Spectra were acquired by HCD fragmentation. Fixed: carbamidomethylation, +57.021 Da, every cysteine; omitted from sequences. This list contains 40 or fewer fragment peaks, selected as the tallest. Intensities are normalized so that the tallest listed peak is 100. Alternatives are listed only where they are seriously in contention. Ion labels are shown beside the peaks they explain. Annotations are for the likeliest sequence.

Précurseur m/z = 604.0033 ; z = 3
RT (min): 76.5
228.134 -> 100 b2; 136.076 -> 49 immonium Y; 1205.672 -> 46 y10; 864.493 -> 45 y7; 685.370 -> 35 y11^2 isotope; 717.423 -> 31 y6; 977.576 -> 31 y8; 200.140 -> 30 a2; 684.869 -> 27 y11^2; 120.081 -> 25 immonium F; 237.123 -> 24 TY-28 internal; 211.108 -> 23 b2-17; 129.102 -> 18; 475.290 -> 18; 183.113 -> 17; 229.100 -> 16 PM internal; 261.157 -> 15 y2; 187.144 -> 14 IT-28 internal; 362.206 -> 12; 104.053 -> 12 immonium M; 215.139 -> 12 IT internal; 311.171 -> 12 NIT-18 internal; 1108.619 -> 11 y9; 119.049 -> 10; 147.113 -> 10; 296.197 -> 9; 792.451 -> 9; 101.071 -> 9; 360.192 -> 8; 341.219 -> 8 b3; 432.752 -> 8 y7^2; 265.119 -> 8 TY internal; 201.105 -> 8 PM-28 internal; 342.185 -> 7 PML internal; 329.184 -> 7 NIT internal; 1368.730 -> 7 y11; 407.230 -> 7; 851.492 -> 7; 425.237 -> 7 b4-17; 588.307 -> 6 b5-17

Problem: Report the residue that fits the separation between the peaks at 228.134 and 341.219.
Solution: gap=113.085; residue=leucine or isoleucine (L/I); residue mass=113.084

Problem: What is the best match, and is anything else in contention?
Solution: LNITYPMLFKLTNKN
Certainty: confident, 99%

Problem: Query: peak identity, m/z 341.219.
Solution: It is b3 at m/z 341.219: the first 3 residues (LNI), charge 1+.

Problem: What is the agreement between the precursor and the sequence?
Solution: m/z calculated: 604.0026. Resulting error: +1.2 ppm.

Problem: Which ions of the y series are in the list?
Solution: y2, y6, y7, y8, y9, y10 and y11.